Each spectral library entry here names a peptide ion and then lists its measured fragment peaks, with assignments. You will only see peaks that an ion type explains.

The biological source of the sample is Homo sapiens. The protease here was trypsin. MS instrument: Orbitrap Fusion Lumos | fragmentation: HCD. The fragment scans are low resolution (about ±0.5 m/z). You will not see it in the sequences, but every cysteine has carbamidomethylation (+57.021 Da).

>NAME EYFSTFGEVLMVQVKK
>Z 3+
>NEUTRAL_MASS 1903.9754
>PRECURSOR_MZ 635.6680
mass	Abundance	ion
1278.67	62	y11 13C
1277.72	114	y11
1131.67	216	y10 13C
1130.63	301	y10
1073.65	91	y9
945.55	126	y8 13C
944.61	258	y8
846.52	238	y7 13C
845.60	559	y7
807.44	341	y14++
733.43	553	y13++
732.47	349	y6
689.95	238	y12++
639.38	349	y11++
602.39	68	y5 13C
601.39	199	y5
565.86	168	y10++
502.33	170	y4
422.19	133	b3-H2O
374.30	72	y3
293.12	181	b2
275.19	210	y2
265.17	599	a2
147.09	101	y1
136.00	110	immonium Y
129.15	53	y1-H2O
120.08	999	immonium F
Estimated probability: 0.99

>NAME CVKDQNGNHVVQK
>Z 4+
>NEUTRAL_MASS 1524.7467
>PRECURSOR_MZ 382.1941
mass	Abundance	ion
503.20	207	b4
473.31	250	y4
391.22	214	y7++
377.93	385	prec-H2O++++
375.21	119	y3 13C
374.23	425	y3
373.33	132	b6++
275.22	214	y2
257.17	192	y2-H2O
232.10	465	a2
147.12	325	y1
133.07	242	a1
129.10	999	y1-H2O
110.15	286	immonium H
Estimated probability: 0.99

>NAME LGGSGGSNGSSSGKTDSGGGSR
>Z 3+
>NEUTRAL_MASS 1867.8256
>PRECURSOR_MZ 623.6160
mass	Abundance	ion
1239.57	51	y14
878.37	999	y21++
869.32	109	y21-H2O++
864.31	52	y9
849.85	558	y20++
840.85	62	y20-H2O++
821.34	190	y19++
812.37	52	y19-H2O++
777.83	597	y18++
749.78	305	y17++
736.33	128	y8
720.81	154	y16++
677.31	125	y15++
635.22	58	y7
620.26	122	y14++
602.33	68	a8
591.76	109	y13++
567.37	93	b14++
548.21	102	y12++ or y19+++
520.22	123	y6
376.27	58	y4
228.04	115	b3
210.02	50	b3-H2O
171.08	159	b2
143.04	84	a2
Estimated probability: 0.99